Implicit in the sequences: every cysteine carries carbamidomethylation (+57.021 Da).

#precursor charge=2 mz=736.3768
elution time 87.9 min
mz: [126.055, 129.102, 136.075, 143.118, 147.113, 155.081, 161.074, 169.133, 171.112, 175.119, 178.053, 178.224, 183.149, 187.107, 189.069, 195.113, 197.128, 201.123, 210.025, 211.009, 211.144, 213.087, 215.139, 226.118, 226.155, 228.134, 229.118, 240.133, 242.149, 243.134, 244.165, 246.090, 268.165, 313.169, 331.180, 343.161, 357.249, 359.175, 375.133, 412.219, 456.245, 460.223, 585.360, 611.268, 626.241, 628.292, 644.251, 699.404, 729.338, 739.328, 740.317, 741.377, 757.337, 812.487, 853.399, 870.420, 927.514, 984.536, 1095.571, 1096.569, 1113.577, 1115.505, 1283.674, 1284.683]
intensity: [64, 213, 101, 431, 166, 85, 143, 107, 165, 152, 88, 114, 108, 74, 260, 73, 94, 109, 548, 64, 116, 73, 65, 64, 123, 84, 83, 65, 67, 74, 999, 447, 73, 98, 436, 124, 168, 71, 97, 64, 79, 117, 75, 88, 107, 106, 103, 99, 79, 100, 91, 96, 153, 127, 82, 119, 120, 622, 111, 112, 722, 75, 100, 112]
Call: GMGIEGDLNDIIPK
Posterior probability: 99%
Monoisotopic mass: 1470.7388 Da
Mass error: +0.1 ppm
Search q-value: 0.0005
From protein: Uncharacterized protein (A0A8W8K553)
Observed mass: 1470.739 Da
Stretches of unproven order: G1-M2, D10-I11
Matched peaks:
147.113 y1
244.165 y2
357.249 y3
585.360 y5
699.404 y6
812.487 y7
927.514 y8
984.536 y9
1113.577 y10
1283.674 y12
189.069 b2
246.090 b3
359.175 b4
1115.505 b11
129.102 y1-H2O
226.155 y2-H2O
1095.571 y10-H2O
161.074 a2
331.180 a4
143.118 internal GI-CO
171.112 internal GI
183.149 internal IP-CO
201.123 internal DL-CO
211.144 internal IP
215.139 internal IE-CO
228.134 internal LN
229.118 internal DL
243.134 internal IE
343.161 internal DLN
456.245 internal LNDI
1096.569 y10-H2O 13C
1284.683 y12 13C

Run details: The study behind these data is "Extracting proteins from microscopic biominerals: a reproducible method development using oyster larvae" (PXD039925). The sample was prepared from Magallana hongkongensis. Method development for extracting proteins from microscopic biominerals, using the larval shells of the Hong Kong oyster. Shell proteins were extracted and analysed by bottom-up proteomics to establish a reproducible workflow. Recorded for this sample: material: larval shell; time: larva. Digestion enzyme: trypsin. Instrument = Orbitrap Fusion Lumos; fragmentation = HCD.